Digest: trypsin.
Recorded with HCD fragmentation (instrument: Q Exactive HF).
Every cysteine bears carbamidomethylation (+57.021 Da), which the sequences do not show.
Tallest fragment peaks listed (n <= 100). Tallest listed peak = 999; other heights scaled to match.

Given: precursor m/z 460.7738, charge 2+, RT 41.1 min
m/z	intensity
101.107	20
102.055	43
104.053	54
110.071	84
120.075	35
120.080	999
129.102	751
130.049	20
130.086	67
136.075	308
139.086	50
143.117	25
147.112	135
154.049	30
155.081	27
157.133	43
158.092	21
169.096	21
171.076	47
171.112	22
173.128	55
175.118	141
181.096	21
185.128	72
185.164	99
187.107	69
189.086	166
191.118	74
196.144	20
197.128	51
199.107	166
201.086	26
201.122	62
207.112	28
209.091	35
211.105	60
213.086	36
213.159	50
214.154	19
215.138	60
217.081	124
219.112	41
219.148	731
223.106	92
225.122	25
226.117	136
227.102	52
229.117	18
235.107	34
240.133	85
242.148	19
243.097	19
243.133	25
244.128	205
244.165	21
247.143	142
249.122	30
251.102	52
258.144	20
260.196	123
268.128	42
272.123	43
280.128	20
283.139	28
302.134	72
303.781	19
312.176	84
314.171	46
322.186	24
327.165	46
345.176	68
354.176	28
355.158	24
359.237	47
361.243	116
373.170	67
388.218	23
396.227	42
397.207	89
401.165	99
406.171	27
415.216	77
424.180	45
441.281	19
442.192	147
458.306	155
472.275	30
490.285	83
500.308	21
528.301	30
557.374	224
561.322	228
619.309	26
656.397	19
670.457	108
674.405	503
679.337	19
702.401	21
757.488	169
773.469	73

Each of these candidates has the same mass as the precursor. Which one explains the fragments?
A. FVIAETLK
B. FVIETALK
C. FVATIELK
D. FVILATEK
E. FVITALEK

A, peptide FVIAETLK. Looking at matched b and y ions, we get 8 for A, 6 for B, 5 for C, 5 for D and 5 for E.

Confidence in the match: very high, 99%
Peak labels:
mz,ion
147.112,y1+
260.196,y2+
361.243,y3+
490.285,y4+
561.322,y5+
674.405,y6+
773.469,y7+
247.143,b2+
129.102,y1-H2O+
130.086,y1-NH3+
472.275,y4-H2O+
656.397,y6-H2O+
219.148,a2+
302.134,int(AET)
314.171,int(IAE)
415.216,int(IAET)
101.107,imm. K
102.055,imm. E
120.080,imm. F